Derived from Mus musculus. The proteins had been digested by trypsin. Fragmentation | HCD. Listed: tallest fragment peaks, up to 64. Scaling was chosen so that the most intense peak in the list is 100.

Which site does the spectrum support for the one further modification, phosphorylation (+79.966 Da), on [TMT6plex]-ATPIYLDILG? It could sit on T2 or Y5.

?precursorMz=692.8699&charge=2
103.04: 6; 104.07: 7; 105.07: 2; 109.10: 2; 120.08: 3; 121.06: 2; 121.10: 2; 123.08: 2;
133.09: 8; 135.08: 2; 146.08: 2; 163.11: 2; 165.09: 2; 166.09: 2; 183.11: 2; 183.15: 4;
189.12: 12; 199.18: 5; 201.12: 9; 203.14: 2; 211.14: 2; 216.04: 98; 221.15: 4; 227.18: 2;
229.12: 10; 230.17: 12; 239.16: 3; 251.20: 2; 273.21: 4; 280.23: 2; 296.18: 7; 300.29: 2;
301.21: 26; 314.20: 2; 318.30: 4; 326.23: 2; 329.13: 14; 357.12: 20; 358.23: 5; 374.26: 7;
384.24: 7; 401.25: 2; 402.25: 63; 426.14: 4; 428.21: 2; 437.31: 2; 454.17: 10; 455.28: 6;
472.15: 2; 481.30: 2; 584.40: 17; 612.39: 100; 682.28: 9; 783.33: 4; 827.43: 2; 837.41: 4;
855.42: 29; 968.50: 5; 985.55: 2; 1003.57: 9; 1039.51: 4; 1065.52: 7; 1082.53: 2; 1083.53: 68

The modified site is Y5, giving [TMT6plex]-ATPIY[Phospho]LDILG. When tested against b2 at 402.25 and b4 at 612.39, the placement at Y5 holds and the placement at T2 does not.

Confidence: almost certain
Ions assigned:
189.12,y2 +LG
301.21,b1 +[TMT6plex]-A
402.25,b2 +T
612.39,b4 +PI
855.42,b5 +Y[Phospho]
968.50,b6 +L
1083.53,b7 +D
384.24,b2-H2O
481.30,b3-H2O
837.41,b5-H2O
1065.52,b7-H2O
273.21,a1
374.26,a2
584.40,a4
827.43,a5
183.15,internal PI-CO
199.18,internal IL-CO
201.12,internal LD-CO
211.14,internal PI
227.18,internal IL
229.12,internal LD
329.13,internal IY[Phospho]-CO
357.12,internal IY[Phospho]
454.17,internal PIY[Phospho]
472.15,internal Y[Phospho]LD
682.28,internal PIY[Phospho]LD
216.04,Y(ph) immonium
230.17,intact tag